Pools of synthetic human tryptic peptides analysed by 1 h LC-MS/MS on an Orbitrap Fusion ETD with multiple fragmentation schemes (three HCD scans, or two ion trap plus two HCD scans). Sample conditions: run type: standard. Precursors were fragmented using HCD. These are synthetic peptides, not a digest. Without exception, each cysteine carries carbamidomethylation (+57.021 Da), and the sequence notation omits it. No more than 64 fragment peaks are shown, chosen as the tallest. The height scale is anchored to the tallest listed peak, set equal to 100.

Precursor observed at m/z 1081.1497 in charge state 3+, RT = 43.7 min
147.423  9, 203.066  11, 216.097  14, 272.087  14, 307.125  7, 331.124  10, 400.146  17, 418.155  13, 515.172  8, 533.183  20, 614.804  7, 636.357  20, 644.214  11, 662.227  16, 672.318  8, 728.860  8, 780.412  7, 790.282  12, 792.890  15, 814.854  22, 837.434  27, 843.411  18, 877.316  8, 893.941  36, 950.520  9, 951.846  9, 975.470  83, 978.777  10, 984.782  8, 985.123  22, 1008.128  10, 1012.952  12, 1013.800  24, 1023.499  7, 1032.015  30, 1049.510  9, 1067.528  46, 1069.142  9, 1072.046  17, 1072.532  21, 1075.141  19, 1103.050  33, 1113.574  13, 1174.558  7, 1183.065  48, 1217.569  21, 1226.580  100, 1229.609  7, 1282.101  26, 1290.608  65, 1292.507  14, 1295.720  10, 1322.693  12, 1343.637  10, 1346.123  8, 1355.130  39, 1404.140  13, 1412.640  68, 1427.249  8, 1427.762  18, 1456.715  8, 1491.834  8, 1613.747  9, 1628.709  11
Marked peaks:
ion	m/z
y_5	636.357
y_7 +GS	780.412
y_8 +G	837.434
y_9 +L	950.520
y_10 +Y	1113.574
y_11(2+) +D	614.804
y_12 +D	1343.637
y_12(2+)	672.318
y_13 +L	1456.715
y_13(2+)	728.860
y_14(2+) +Q	792.890
y_15(2+) +T	843.411
y_16(2+) +T	893.941
y_17(2+) +Y	975.470
y_18(2+) +I	1032.015
y_19(2+) +A	1067.528
y_20(2+) +A	1103.050
y_21(2+) +C	1183.065
y_22(2+) +S	1226.580
y_23(2+) +Q	1290.608
y_24(2+) +E	1355.130
y_25(2+) +D	1412.640
y_26(3+) +Q	984.782
y_27(3+) +S	1013.800
b_2 +DS	203.066
b_4 +SQ	418.155
b_5 +D	533.183
b_6 +E	662.227
b_7 +Q	790.282
b_8 +S	877.316
b_12	1292.507
y_18-NH3(2+)	1023.499
y_21-NH3(2+)	1174.558
y_22-H2O(2+)	1217.569
y_23-NH3(2+)	1282.101
y_24-H2O(2+)	1346.123
y_25-NH3(2+)	1404.140
b_3-H2O	272.087
b_4-H2O	400.146
b_5-H2O	515.172
b_6-H2O	644.214
parent-H2O(3+)	1075.141
internal SQ	216.097
internal SQD	331.124
y_26(3+)+i	985.123
ID: DSSQDEQSCAAIYTTQLDDYLGGSPVQHR (99%)
Chemical formula: C134H205N39O53S; Calculated monoisotopic mass: 3240.4266 Da; Mass error: +0.2 ppm; Backbone bonds with an ion: 22 of 28; Precursor neutral mass: 3240.427 Da; Order taken from the database: D1-S2, G23-S24, P25-R29